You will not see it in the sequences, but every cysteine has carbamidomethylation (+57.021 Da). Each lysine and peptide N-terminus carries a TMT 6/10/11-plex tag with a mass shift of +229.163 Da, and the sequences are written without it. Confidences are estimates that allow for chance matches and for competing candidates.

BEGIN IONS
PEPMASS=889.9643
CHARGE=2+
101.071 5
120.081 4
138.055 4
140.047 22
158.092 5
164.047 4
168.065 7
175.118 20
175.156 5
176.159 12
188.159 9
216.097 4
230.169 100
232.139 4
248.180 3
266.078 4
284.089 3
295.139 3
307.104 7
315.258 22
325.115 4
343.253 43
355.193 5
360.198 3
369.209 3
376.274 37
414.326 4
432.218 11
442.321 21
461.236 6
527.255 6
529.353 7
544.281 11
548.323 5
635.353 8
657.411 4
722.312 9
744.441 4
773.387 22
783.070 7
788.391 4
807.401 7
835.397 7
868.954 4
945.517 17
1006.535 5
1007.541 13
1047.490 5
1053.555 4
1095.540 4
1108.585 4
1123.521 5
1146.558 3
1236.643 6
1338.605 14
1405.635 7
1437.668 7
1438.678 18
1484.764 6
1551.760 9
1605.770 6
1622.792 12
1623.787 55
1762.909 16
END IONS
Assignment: LVSQSFDTQPSQGR
Confidence: near certain
Mods: only the fixed ones | Monoisotopic mass: 1777.9162 Da | Protein's organism: Nematostella vectensis
Marked peaks:
mz,ion
101.071,Q immonium
120.081,F immonium
158.092,y1-NH3
175.118,y1
230.169,cleaved tag
232.139,y2
315.258,a1
343.253,b1
360.198,y3
414.326,a2
442.321,b2
527.255,y5-NH3
529.353,b3
544.281,y5
657.411,b4
744.441,b5
773.387,y7
1006.535,b7

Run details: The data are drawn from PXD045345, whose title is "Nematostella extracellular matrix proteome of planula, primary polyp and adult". Sample: Nematostella vectensis. Recorded for this sample: material: decellularized mesoglea (extracellular matrix). Proteins were cut into peptides with trypsin. Mass spectrometer: Q Exactive.